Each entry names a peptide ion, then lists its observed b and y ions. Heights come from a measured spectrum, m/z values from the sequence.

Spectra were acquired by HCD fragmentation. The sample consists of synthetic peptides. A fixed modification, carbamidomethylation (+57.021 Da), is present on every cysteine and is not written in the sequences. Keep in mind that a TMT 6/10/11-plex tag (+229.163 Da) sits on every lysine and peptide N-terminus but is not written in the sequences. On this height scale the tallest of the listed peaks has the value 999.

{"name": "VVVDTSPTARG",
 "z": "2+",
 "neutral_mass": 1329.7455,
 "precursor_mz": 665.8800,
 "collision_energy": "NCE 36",
 "peaks": [[232.140, 40, "y2"], [303.178, 50, "y3"], [329.239, 669, "b1"], [428.307, 380, "b2"], [501.278, 90, "y5"], [527.375, 150, "b3"], [588.310, 40, "y6"], [628.364, 260, "b10++"], [642.402, 709, "b4"], [689.358, 999, "y7"], [743.450, 150, "b5"], [804.385, 170, "y8"], [830.482, 340, "b6"], [903.453, 250, "y9"], [1002.521, 500, "y10"], [1028.583, 50, "b8"]]}

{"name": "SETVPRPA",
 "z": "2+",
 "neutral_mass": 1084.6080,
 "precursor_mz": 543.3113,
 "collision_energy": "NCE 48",
 "peaks": [[187.108, 859, "y2"], [317.202, 190, "b1"], [440.262, 200, "y4"], [446.245, 529, "b2"], [450.261, 60, "b6++"], [539.330, 50, "y5"], [547.292, 999, "b3"], [640.378, 100, "y6"], [646.361, 280, "b4"], [743.414, 40, "b5"], [769.420, 30, "y7"]]}

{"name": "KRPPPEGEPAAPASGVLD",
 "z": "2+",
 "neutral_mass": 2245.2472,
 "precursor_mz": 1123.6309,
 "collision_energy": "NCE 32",
 "peaks": [[247.129, 80, "y2"], [587.428, 100, "b1"], [658.341, 420, "y7"], [723.927, 70, "b9++"], [729.378, 70, "y8"], [743.529, 380, "b2"], [759.446, 230, "b10++"], [794.964, 719, "b11++"], [843.491, 90, "b12++"], [879.009, 280, "b13++"], [897.468, 180, "y10"], [922.525, 270, "b14++"], [951.036, 719, "b15++"], [1000.570, 999, "b16++"], [1057.112, 519, "b17++"], [1083.532, 40, "y12"], [1163.730, 150, "b6"], [1349.794, 260, "b8"], [1503.733, 90, "y16"], [1517.884, 60, "b10"], [1588.921, 190, "b11"]]}

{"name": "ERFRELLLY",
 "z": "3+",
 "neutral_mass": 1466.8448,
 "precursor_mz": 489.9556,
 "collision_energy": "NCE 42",
 "peaks": [[182.081, 619, "y1"], [258.161, 120, "b2++"], [295.165, 100, "y2"], [331.695, 20, "b3++"], [359.213, 120, "b1"], [409.745, 679, "b4++"], [474.267, 999, "b5++"], [515.314, 60, "b2"], [530.809, 919, "b6++"], [587.351, 320, "b7++"], [662.382, 80, "b3"], [947.526, 40, "b5"], [953.545, 20, "y7"], [1060.610, 60, "b6"]]}

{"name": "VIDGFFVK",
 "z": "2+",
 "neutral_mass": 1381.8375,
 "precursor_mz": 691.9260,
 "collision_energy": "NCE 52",
 "peaks": [[329.239, 999, "b1"], [376.276, 360, "y1"], [442.323, 130, "b2"], [475.344, 120, "y2"], [557.350, 390, "b3"], [614.371, 200, "b4"], [622.413, 50, "y3"], [761.440, 70, "b5"], [826.502, 20, "y5"]]}

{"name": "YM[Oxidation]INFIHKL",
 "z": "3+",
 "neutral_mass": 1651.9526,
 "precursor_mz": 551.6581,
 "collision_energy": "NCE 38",
 "peaks": [[313.713, 539, "y3++"], [370.255, 50, "y4++"], [393.234, 160, "b1"], [443.789, 20, "y5++"], [489.360, 799, "y2"], [500.811, 20, "y6++"], [540.269, 300, "b2"], [582.807, 20, "b7++"], [626.419, 999, "y3"], [653.353, 140, "b3"], [739.503, 120, "y4"], [767.396, 320, "b4"], [914.464, 200, "b5"], [1000.614, 20, "y6"], [1027.548, 60, "b6"]]}

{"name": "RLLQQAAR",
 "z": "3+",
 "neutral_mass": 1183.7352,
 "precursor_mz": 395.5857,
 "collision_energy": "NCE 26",
 "peaks": [[175.119, 959, "y1"], [193.639, 80, "b1++"], [246.156, 140, "y2"], [250.181, 130, "b2++"], [306.723, 100, "b3++"], [317.193, 420, "y3"], [370.753, 200, "b4++"], [434.782, 430, "b5++"], [445.252, 649, "y4"], [470.301, 849, "b6++"], [505.819, 999, "b7++"], [573.310, 340, "y5"], [612.439, 80, "b3"], [686.394, 100, "y6"], [799.478, 70, "y7"]]}

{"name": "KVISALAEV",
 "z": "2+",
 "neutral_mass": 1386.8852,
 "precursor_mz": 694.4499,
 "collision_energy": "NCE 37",
 "peaks": [[118.086, 20, "y1"], [247.129, 20, "y2"], [318.166, 20, "y3"], [443.810, 400, "b4++"], [479.328, 999, "b5++"], [535.871, 799, "b6++"], [571.389, 500, "b7++"], [587.428, 50, "b1"], [635.910, 230, "b8++"], [686.497, 30, "b2"], [799.581, 30, "b3"], [886.613, 40, "b4"], [957.650, 70, "b5"], [1070.734, 40, "b6"], [1141.771, 20, "b7"]]}

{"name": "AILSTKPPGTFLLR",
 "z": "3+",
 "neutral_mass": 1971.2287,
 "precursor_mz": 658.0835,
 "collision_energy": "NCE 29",
 "peaks": [[175.119, 230, "y1"], [301.207, 110, "b1"], [414.291, 110, "b2"], [450.769, 90, "y8++"], [527.375, 60, "b3"], [536.860, 999, "b6++"], [585.387, 40, "b7++"], [614.407, 30, "b4"], [629.398, 70, "y9++"], [662.424, 30, "b9++"], [679.922, 70, "y10++"], [712.948, 100, "b10++"], [715.455, 40, "b5"], [723.438, 130, "y11++"], [779.980, 200, "y12++"], [786.482, 210, "b11++"], [803.477, 50, "y7"], [836.522, 170, "y13++"], [843.024, 310, "b12++"], [899.566, 320, "b13++"], [900.530, 370, "y8"], [1072.713, 30, "b6"]]}